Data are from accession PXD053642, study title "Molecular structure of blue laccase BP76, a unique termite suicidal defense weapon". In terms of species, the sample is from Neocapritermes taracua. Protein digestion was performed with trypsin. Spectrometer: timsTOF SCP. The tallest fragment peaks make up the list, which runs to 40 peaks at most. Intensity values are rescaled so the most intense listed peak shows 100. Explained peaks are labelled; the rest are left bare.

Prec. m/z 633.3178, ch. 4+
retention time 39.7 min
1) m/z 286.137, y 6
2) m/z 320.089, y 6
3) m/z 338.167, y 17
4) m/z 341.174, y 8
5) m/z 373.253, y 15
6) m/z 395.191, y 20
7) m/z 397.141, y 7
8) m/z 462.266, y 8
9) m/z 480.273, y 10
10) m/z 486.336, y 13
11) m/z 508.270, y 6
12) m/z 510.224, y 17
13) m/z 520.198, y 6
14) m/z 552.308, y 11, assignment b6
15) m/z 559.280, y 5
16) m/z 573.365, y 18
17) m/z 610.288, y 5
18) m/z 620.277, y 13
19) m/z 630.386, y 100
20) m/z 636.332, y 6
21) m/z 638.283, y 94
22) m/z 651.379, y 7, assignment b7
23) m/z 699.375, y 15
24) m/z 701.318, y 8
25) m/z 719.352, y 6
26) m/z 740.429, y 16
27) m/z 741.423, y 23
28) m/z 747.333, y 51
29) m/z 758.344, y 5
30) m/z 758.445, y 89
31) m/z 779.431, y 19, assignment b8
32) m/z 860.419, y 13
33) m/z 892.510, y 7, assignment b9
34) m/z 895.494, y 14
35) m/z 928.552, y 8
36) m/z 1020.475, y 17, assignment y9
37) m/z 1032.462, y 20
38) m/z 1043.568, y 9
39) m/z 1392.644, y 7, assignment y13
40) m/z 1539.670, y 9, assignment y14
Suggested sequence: VPLGANVQIVM(ox)GDVTPASDLHHPF
Reliability: probable, 90%
Monoisotopic mass: 2529.2686 Da | Error: -10.5 ppm | Share of listed intensity explained: 11% | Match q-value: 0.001 | Neutral mass: 2529.242 Da | Specificity: one end was not made by the enzyme